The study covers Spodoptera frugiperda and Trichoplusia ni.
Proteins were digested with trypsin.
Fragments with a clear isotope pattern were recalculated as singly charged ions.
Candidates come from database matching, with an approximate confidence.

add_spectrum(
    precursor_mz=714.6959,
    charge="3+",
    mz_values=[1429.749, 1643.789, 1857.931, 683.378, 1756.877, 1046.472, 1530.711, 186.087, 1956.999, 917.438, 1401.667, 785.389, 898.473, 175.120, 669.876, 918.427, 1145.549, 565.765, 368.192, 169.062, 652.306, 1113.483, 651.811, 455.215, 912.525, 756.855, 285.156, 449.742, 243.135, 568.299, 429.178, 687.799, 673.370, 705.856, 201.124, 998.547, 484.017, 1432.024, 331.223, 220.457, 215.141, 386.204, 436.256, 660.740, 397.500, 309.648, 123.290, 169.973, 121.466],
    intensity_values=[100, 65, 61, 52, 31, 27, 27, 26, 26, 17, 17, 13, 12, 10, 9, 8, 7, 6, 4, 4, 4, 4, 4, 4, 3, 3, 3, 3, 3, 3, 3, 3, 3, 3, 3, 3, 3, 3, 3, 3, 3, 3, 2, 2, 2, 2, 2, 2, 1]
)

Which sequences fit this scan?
{"GQVTIIEVTAPEADEEERR": "confident"}

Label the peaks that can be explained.
- y14, 1643.789
- y16, 1857.931
- y15, 1756.877
- y13, 1530.711
- b2, 186.087
- y17, 1956.999
- y12, 1401.667
- y1, 175.120
- y9++, 565.765
- b4-H2O, 368.192
- b2-NH3, 169.062
- y9-NH3, 1113.483
- y11++, 651.811
- y13-H2O++, 756.855
- b3, 285.156
- internal IE, 243.135
- internal VT, 201.124
- y2, 331.223
- internal TI, 215.141
- b4, 386.204

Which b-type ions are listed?
b2, b3 and b4.

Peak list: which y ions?
y1, y2, y9, y11, y12, y13, y14, y15, y16 and y17.

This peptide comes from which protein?
AF4/FMR2 family member lilli (LOC113499834, A0A7E5W6Q3, Trichoplusia ni), residues 530 to 548.

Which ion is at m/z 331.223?
It is y2 at m/z 331.223: the last 2 residues (RR), charge 1+.